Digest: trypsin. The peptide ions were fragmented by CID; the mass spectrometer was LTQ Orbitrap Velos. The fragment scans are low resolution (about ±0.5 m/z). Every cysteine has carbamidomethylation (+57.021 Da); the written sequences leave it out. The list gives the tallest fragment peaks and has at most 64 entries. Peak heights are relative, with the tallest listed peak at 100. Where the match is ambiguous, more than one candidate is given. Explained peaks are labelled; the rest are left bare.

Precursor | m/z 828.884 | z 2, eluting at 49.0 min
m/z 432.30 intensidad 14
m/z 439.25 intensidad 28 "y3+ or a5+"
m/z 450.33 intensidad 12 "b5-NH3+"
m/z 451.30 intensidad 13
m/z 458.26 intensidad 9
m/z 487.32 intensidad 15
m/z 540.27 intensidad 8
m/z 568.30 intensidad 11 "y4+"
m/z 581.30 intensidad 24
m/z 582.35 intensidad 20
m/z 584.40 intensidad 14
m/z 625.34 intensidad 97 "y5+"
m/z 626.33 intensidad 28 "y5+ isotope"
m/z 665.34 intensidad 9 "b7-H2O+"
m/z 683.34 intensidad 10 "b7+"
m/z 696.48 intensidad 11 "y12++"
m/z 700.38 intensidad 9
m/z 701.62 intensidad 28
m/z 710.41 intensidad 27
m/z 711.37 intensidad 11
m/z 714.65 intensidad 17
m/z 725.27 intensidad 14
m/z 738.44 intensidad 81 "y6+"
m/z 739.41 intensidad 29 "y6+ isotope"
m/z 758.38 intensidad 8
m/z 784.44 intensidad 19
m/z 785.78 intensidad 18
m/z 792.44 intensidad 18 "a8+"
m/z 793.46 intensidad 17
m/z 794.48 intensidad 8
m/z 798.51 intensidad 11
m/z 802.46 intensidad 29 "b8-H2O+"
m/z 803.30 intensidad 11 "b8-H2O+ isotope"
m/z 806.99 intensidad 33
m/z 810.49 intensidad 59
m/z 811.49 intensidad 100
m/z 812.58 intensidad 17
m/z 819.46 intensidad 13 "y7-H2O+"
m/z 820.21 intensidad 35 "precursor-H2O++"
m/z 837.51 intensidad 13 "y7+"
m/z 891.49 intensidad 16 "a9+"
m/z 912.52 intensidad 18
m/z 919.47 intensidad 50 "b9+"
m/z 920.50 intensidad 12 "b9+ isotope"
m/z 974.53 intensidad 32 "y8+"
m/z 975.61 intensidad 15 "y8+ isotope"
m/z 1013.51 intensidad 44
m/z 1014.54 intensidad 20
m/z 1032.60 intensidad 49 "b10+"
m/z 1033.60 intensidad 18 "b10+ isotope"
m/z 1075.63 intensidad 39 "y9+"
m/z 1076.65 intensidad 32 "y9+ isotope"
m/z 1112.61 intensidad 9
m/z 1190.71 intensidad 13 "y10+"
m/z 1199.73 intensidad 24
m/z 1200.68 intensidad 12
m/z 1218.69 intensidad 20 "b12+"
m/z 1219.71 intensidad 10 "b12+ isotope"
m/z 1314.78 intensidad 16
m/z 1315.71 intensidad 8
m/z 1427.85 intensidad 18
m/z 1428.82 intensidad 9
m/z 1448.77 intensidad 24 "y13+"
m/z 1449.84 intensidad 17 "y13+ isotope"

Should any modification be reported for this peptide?
Yes, this peptide has cyclisation to pyroglutamate on the N-terminus.

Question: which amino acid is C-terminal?
The residue is arginine (R).

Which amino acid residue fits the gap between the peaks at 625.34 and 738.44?
Measured gap 113.10 versus residue mass 113.08: a match to leucine or isoleucine (L/I).

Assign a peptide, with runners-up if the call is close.
[Gln->pyro-Glu]-QPGSNDTHVIGEYTR
ID confidence: 0.99

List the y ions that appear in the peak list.
y4, y5, y6, y7, y8, y9, y10, y12 and y13.

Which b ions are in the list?
b7, b9, b10 and b12.

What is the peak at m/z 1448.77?
Peak at m/z 1448.77, assigned y13+: the last 13 residues (GSNDTHVIGEYTR), charge 1+.